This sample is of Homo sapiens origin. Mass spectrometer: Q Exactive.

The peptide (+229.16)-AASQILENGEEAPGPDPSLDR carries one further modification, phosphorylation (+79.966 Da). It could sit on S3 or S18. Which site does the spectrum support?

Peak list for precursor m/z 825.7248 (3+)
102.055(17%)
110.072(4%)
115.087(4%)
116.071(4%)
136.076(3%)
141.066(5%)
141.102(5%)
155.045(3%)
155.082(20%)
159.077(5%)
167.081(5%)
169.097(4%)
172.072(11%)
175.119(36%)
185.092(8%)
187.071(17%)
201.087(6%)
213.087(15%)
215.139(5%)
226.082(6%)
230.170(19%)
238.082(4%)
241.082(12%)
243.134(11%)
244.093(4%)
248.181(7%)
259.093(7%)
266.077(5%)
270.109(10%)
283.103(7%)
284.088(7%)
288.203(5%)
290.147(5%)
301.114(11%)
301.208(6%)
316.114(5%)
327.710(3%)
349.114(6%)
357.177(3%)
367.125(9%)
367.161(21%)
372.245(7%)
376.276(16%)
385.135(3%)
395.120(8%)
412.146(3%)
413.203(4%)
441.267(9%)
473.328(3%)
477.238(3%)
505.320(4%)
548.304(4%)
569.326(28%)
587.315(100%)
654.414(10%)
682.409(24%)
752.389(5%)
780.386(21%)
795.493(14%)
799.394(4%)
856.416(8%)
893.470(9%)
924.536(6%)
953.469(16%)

Localized to S3: (+229.16)-AAS(+79.97)QILENGEEAPGPDPSLDR. Modification at S3 explains b5 at 780.386, b6 at 893.470 and y9 at 953.469; modification at S18 does not.

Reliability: 99%
Fragment matches:
102.055 immonium E
141.102 internal-AP-CO
155.082 internal-PG
159.077 internal-GE-CO
167.081 internal-PS-H2O
169.097 internal-AP
172.072 internal-NG
175.119 y1
185.092 internal-PS
187.071 internal-GE
201.087 internal-EA
213.087 internal-PD
215.139 internal-LE-CO
226.082 internal-EN-H2O
230.170 tag ion
241.082 internal-EE-H2O
243.134 internal-LE
244.093 internal-EN
259.093 internal-EE
270.109 internal-GPD
283.103 internal-ENG-H2O
290.147 y2
301.114 internal-ENG
301.208 b1
316.114 internal-GEE
357.177 internal-LEN
367.161 internal-PGPD
372.245 b2
413.203 internal-DPSL
441.267 b3-H3PO4
477.238 y9(2+)
569.326 b4-H3PO4
587.315 y5
682.409 b5-H3PO4
752.389 a5
780.386 b5
795.493 b6-H3PO4
799.394 y7
856.416 y8
893.470 b6
924.536 b7-H3PO4
953.469 y9